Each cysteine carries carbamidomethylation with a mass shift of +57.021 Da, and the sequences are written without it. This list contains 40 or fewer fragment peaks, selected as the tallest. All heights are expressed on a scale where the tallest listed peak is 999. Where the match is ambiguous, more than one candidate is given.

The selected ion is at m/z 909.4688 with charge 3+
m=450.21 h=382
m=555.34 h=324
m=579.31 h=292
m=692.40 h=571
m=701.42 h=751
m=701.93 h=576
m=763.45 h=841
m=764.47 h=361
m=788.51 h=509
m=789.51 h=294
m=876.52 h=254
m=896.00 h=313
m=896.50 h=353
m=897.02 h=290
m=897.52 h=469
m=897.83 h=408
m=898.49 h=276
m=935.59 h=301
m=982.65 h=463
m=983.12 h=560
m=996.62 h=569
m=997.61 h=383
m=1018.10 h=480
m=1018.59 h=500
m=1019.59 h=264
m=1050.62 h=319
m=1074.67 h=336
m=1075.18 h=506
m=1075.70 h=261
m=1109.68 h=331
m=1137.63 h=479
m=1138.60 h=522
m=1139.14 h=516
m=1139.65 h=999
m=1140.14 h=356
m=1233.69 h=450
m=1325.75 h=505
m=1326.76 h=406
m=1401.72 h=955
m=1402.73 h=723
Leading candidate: AIAREEQVVLSEPAEDLLALEGMDK 90%
Mods: none | Monoisotopic mass: 2725.3844 Da | Precursor mass error: +0.1 ppm | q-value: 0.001 | From protein: Transcription termination/antitermination protein NusA (nusA, A0A1E7YJS0) | Location: 420-444 | Protein's organism: Acidithiobacillus caldus | Measured neutral mass: 2725.385 Da | Residues whose order the peaks leave open: A1-V8, S11-E12, P13-A14, E15-L17, G22-K25
Matched peaks:
y(13) 1401.72
y(7) 763.45
y(13)++ 701.42
y(13) M+1 1402.73
y(6) 692.40
b(9) 996.62
b(21)++ 1139.14
b(12) 1325.75
b(19)++ 1018.10
b(8) 897.52
b(18)++ 982.65
y(11) 1233.69
b(12) M+1 1326.76
b(9) M+1 997.61
y(4) 450.21
y(7) M+1 764.47
b(20)++ 1074.67
b(10) 1109.68
b(10)++ 555.34
y(5) 579.31
y(8) 876.52

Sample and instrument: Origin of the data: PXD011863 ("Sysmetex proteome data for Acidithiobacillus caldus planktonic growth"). Organism: Acidithiobacillus caldus. Experimental condition: material: planktonic cells. Enzyme: trypsin. Instrument = LTQ Orbitrap Elite. Fragment tolerance: 0.5 m/z.